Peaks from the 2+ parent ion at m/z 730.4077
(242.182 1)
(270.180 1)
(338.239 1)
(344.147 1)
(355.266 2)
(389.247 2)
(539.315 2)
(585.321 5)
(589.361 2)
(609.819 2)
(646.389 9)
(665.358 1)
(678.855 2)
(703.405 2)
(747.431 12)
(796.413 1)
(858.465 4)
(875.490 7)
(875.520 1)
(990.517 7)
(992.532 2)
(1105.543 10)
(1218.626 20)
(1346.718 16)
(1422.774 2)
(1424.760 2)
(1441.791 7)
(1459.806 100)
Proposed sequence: LKLDDQTGSLTIR
Match probability: 0.99
Also possible: none
Theoretical neutral mass: 1458.8042 Da
Backbone bonds with an ion: 9 of 12
Order not fixed by the main ion series: S9-L10, T11-R13
Matched peaks:
(242.182 1) "b2"
(270.180 1) "unassigned"
(338.239 1) "b3-NH3"
(344.147 1) "unassigned"
(355.266 2) "b3"
(389.247 2) "y3"
(539.315 2) "unassigned"
(585.321 5) "b5"
(589.361 2) "y5"
(609.819 2) "y11(2+)"
(646.389 9) "y6"
(665.358 1) "unassigned"
(678.855 2) "unassigned"
(703.405 2) "unassigned"
(747.431 12) "y7"
(796.413 1) "b7-H2O"
(858.465 4) "y8-NH3"
(875.490 7) "y8"
(875.520 1) "unassigned"
(990.517 7) "y9"
(992.532 2) "unassigned"
(1105.543 10) "y10"
(1218.626 20) "y11"
(1346.718 16) "y12"
(1422.774 2) "unassigned"
(1424.760 2) "unassigned"
(1441.791 7) "unassigned"
(1459.806 100) "precursor"

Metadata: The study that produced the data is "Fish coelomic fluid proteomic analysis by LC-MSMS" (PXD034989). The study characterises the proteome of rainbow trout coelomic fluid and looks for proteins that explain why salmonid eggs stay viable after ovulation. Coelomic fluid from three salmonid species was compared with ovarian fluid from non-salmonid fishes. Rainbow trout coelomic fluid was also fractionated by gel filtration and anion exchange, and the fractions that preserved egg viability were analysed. The protease here was trypsin. Recorded on timsTOF Pro.